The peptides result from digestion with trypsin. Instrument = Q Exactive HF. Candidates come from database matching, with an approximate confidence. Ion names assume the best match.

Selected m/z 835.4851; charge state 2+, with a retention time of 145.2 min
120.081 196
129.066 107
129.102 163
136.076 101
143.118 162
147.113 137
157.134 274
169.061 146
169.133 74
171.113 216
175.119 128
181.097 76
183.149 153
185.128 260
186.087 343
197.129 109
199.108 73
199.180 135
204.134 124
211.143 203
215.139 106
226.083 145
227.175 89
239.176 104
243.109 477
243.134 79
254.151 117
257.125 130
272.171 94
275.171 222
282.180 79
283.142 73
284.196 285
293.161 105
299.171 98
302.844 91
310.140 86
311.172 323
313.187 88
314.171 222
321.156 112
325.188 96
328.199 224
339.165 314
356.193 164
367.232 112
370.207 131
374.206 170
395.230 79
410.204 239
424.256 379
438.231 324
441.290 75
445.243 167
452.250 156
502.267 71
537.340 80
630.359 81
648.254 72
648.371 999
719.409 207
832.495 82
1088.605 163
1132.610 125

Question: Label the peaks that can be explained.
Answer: y1 147.11; y2 204.13; y3 275.17; y4 438.23; y6 648.37; y7 719.41; y8 832.50; y11 1088.61; b2 186.09; b3 243.11; b4 356.19; y1-H2O 129.10; b2-NH3 169.06; b3-NH3 226.08; b4-NH3 339.17; b5-NH3 452.25; a4 328.20; int. GAQ 257.13; int. LAP 282.18; int. GLL 284.20; int. QGL 299.17; int. AQL 313.19; int. IGAQ 370.21; int. PLY 374.21; int. APLY 445.24; int. PLYAG 502.27; immonium Y 136.08

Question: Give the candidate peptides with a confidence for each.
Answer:
- GQGLLIGAQLAPLYAGK (confidence 0.99)

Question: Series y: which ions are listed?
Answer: y1, y2, y3, y4, y6, y7, y8 and y11.

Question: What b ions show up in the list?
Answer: b2, b3 and b4.

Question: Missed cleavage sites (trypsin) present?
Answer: None present.